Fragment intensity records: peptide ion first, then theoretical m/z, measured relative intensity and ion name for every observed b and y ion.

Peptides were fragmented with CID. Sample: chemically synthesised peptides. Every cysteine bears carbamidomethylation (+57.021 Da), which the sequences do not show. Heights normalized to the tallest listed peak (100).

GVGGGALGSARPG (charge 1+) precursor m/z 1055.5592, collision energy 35
998.538 8.5 (y12)
980.527 6.5 (b12)
899.469 7.0 (y11)
883.474 100.0 (b11)
842.448 6.1 (y10)
785.426 5.8 (y9)
728.405 4.8 (y8)
727.373 5.0 (b10)
657.368 6.1 (y7)
656.336 1.5 (b9)
569.304 1.9 (b8)
544.284 5.5 (y6)
512.283 3.4 (b7)
487.262 3.1 (y5)
400.230 2.8 (y4)
399.199 1.7 (b6)
329.193 1.5 (y3)
328.162 1.3 (b5)

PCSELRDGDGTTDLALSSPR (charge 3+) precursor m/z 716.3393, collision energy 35
1404.660 5.0 (y14)
1404.570 5.0 (b13)
1289.633 7.4 (y13)
1289.543 7.4 (b12)
1232.612 0.5 (y12)
1188.495 4.7 (b11)
1117.585 21.3 (y11)
1087.447 2.6 (b10)
1060.563 3.8 (y10)
1030.426 11.4 (b9)
1025.479 27.1 (y19++)
986.949 3.2 (b19++)
959.516 25.5 (y9)
945.464 100.0 (y18++)
938.423 5.5 (b18++)
915.399 12.7 (b8)
901.948 4.6 (y17++)
894.907 20.6 (b17++)
858.468 33.7 (y8)
858.377 33.7 (b7)
837.426 24.9 (y16++)
794.849 45.1 (b15++)
780.884 14.2 (y15++)
759.330 26.3 (b14++)
743.441 32.1 (y7)
743.350 32.1 (b6)
702.834 70.7 (y14++)
702.788 70.7 (b13++)
645.320 7.2 (y13++)
645.275 7.2 (b12++)
630.357 81.3 (y6)
616.810 9.8 (y12++)
594.751 11.9 (b11++)
587.249 7.3 (b5)
559.320 70.0 (y5)
559.296 70.0 (y11++)
544.227 8.2 (b10++)
515.717 35.6 (b9++)
480.261 4.7 (y9++)
474.165 10.9 (b4)
458.203 2.7 (b8++)
446.236 58.6 (y4)
429.738 18.2 (y8++)
429.692 18.2 (b7++)
372.224 4.4 (y7++)
372.179 4.4 (b6++)
359.204 19.1 (y3)
345.123 3.3 (b3)
280.164 1.6 (y5++)
272.172 5.1 (y2)
258.091 13.6 (b2)

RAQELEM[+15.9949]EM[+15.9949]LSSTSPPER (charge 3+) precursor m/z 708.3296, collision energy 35
1625.715 1.0 (b14)
1437.635 0.1 (b12)
1350.603 0.9 (b11)
1263.571 2.5 (b10)
1249.573 0.5 (y11)
1150.487 3.7 (b9)
1120.530 0.6 (y10)
1003.451 2.9 (b8)
974.935 3.5 (b17++)
973.495 5.8 (y9)
948.422 1.1 (y16++)
910.414 1.2 (b16++)
884.392 1.2 (y15++)
874.409 4.6 (b7)
860.411 25.3 (y8)
819.871 1.1 (y14++)
813.361 82.1 (b14++)
773.379 26.5 (y7)
769.845 21.4 (b13++)
763.329 2.9 (y13++)
727.373 4.7 (b6)
719.321 5.4 (b12++)
686.347 24.4 (y6)
675.805 77.9 (b11++)
632.289 50.2 (b10++)
625.290 4.4 (y11++)
598.331 5.4 (b5)
585.299 41.7 (y5)
575.747 27.5 (b9++)
560.769 2.0 (y10++)
502.229 1.6 (b8++)
498.267 100.0 (y4)
487.251 2.6 (y9++)
485.247 0.7 (b4)
401.214 3.4 (y3)
387.193 0.6 (y7++)
364.190 0.5 (b6++)
356.204 1.7 (b3)
304.162 0.5 (y2)
293.153 0.1 (y5++)
249.637 2.9 (y4++)
243.127 0.5 (b4++)
228.146 0.3 (b2)
201.111 0.1 (y3++)

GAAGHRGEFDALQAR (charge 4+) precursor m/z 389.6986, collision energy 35
736.349 0.1 (b8)
714.361 0.1 (y13++)
691.334 0.1 (b14++)
678.842 0.1 (y12++)
673.363 0.1 (y6)
655.815 0.4 (b13++)
650.331 0.2 (y11++)
607.306 0.2 (b7)
591.786 28.1 (b12++)
558.336 0.4 (y5)
550.284 0.1 (b6)
535.244 100.0 (b11++)
500.255 4.4 (y14+++)
499.726 7.2 (b10++)
487.299 3.9 (y4)
476.576 1.6 (y13+++)
475.241 0.5 (y8++)
461.225 1.4 (b14+++)
452.897 0.8 (y12+++)
442.212 1.0 (b9++)
437.546 21.8 (b13+++)
433.890 0.6 (y11+++)
410.719 0.2 (y7++)
394.860 11.3 (b12+++)
374.215 69.6 (y3)
357.165 14.4 (b11+++)
337.185 0.7 (y6++)
333.486 2.6 (b10+++)
304.157 0.3 (b7++)
295.144 0.1 (b9+++)
279.672 1.2 (y5++)
275.646 0.4 (b6++)
257.124 0.2 (b4)
246.156 18.3 (y2)
246.121 18.3 (b8+++)
244.153 4.1 (y4++)
203.107 0.1 (b7+++)
200.103 0.2 (b3)
187.611 4.6 (y3++)
184.100 0.1 (b6+++)
175.119 2.0 (y1)
129.066 2.1 (b2)

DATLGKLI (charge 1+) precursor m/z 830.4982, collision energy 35
715.471 13.6 (y7)
699.404 100.0 (b7)
644.434 6.1 (y6)
586.320 17.2 (b6)
543.386 5.4 (y5)
458.225 13.8 (b5)
430.302 8.4 (y4)
401.203 6.4 (b4)
373.281 4.9 (y3)
288.119 4.2 (b3)
245.186 0.2 (y2)

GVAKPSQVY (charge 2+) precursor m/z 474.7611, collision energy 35
792.425 18.3 (y7)
767.441 100.0 (b8)
721.388 5.3 (y6)
668.373 32.6 (b7)
593.293 11.1 (y5)
540.314 1.0 (b6)
496.240 0.1 (y4)
453.282 0.3 (b5)
409.208 0.4 (y3)
396.716 1.7 (y7++)
384.224 45.0 (b8++)
356.229 8.1 (b4)
334.690 2.2 (b7++)
281.150 14.9 (y2)
228.134 1.9 (b3)
227.145 0.1 (b5++)
182.081 41.0 (y1)
157.097 3.2 (b2)

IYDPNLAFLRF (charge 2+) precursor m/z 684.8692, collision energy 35
1255.647 5.3 (y10)
1203.652 0.8 (b10)
1092.584 76.3 (y9)
1047.551 9.7 (b9)
977.557 100.0 (y8)
934.467 8.9 (b8)
880.504 4.8 (y7)
787.398 20.5 (b7)
766.461 8.6 (y6)
716.361 20.1 (b6)
653.377 41.4 (y5)
628.327 4.3 (y10++)
602.330 43.7 (b10++)
582.340 37.4 (y4)
546.795 32.9 (y9++)
489.282 29.0 (y8++)
489.234 29.0 (b4)
440.756 5.7 (y7++)
435.271 15.5 (y3)
392.182 36.0 (b3)
383.734 0.1 (y6++)
327.192 1.6 (y5++)
322.187 13.3 (y2)
277.155 17.4 (b2)

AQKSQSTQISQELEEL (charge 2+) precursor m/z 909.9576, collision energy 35
1687.813 0.1 (b15)
1619.812 4.5 (y14)
1558.771 6.5 (b14)
1491.717 13.4 (y13)
1429.728 30.0 (b13)
1404.685 4.1 (y12)
1316.644 24.4 (b12)
1276.627 12.6 (y11)
1189.595 11.8 (y10)
1187.601 27.1 (b11)
1088.547 18.5 (y9)
1059.543 17.4 (b10)
972.511 100.0 (b9)
960.488 16.4 (y8)
874.439 9.0 (y15++)
859.427 25.3 (b8)
847.404 54.6 (y7)
844.410 80.2 (b15++)
810.410 21.1 (y14++)
779.889 35.5 (b14++)
760.372 17.4 (y6)
731.368 18.4 (b7)
715.368 7.4 (b13++)
658.826 5.1 (b12++)
632.314 10.2 (y5)
630.321 11.9 (b6)
594.304 1.6 (b11++)
543.289 17.6 (b5)
530.275 0.2 (b10++)
503.271 8.1 (y4)
486.759 0.5 (b9++)
430.217 1.9 (b8++)
415.230 3.5 (b4)
390.187 4.7 (y3)
328.198 3.1 (b3)
261.145 0.8 (y2)

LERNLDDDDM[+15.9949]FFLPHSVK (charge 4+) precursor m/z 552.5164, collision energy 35
1527.642 0.3 (b12)
1380.574 0.6 (b11)
1351.635 0.1 (y11)
1233.505 1.3 (b10)
1121.581 1.0 (y9)
1086.470 1.7 (b9)
1047.484 0.1 (y17++)
974.546 8.2 (y8)
971.443 3.1 (b8)
904.912 1.1 (y15++)
869.393 0.6 (b14++)
856.416 5.7 (b7)
847.890 1.6 (y14++)
827.477 14.9 (y7)
820.867 2.5 (b13++)
791.348 43.9 (y13++)
764.325 31.2 (b12++)
741.389 18.1 (b6)
698.658 45.4 (y17+++)
687.651 5.8 (b17+++)
680.409 36.8 (y6)
676.321 43.8 (y11++)
655.644 56.5 (y16+++)
654.628 3.0 (b16+++)
626.362 14.0 (b5)
625.617 6.6 (b15+++)
618.808 23.4 (y10++)
617.256 27.5 (b10++)
603.610 2.6 (y15+++)
567.325 93.2 (y5)
565.596 4.3 (y14+++)
561.294 9.2 (y9++)
543.739 100.0 (b9++)
527.901 12.5 (y13+++)
513.278 16.5 (b4)
489.559 15.6 (y12+++)
487.777 35.3 (y8++)
486.225 17.6 (b8++)
470.272 4.9 (y4)
451.217 11.0 (y11+++)
428.712 18.4 (b7++)
414.242 11.0 (y7++)
412.874 13.5 (y10+++)
399.235 5.1 (b3)
374.532 3.0 (y9+++)
371.198 39.1 (b6++)
340.708 13.6 (y6++)
333.213 6.1 (y3)
325.520 0.5 (y8+++)
313.685 5.3 (b5++)
284.166 15.3 (y5++)
276.497 1.2 (y7+++)
257.143 1.6 (b4++)
246.181 2.0 (y2)
243.134 8.0 (b2)
235.640 5.0 (y4++)
227.475 1.0 (y6+++)
200.121 1.8 (b3++)
167.110 0.2 (y3++)
157.429 0.1 (y4+++)